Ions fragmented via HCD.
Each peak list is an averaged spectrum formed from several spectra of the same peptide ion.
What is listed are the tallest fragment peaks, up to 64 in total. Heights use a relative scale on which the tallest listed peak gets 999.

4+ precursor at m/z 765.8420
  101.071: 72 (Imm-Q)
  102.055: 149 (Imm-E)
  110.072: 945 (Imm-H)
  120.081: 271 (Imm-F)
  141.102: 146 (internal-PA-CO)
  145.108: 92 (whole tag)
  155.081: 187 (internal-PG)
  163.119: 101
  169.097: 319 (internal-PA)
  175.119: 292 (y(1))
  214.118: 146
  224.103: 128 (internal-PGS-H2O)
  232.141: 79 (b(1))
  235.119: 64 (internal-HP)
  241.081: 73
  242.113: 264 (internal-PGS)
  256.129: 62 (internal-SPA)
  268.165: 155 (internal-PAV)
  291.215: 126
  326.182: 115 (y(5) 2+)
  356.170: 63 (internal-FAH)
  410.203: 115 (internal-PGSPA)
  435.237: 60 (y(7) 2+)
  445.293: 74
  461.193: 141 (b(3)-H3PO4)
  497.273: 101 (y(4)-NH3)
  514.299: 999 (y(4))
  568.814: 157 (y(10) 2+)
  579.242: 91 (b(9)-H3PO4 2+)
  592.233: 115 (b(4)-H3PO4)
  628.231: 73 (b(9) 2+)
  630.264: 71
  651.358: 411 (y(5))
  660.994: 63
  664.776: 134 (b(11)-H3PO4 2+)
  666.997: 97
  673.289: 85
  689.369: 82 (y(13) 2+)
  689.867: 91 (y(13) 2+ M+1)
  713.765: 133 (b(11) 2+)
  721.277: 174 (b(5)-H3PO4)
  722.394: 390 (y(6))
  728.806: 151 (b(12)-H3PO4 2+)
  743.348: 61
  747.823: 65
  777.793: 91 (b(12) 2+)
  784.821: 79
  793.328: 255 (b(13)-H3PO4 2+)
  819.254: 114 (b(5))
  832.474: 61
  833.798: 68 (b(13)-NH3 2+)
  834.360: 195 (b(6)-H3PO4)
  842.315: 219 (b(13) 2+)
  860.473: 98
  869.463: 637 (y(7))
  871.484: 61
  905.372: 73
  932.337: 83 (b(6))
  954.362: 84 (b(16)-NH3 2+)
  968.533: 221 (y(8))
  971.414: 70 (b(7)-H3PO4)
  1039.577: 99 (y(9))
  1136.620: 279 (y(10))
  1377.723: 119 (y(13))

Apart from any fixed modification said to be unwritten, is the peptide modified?
Yep: an iTRAQ 4-plex tag on the N-terminus, carbamidomethylation on C2 and phosphorylation on S3.

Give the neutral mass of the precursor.
With 1.00728 as the proton mass, (m/z − 1.00728) × 4 = 3059.339 Da.

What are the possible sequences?
* (itraq4)-SC(cam)S(ph)MELHGEGNQEPGSPAVFAHPLER	85%
* (itraq4)-S(ph)C(cam)SMELHGEGNQEPGSPAVFAHPLER	15%
Positional isomers that this scan does not fully resolve.

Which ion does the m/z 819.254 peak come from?
mz=819.254; ion=b(5); description=the first 5 residues (SCSME), charge 1+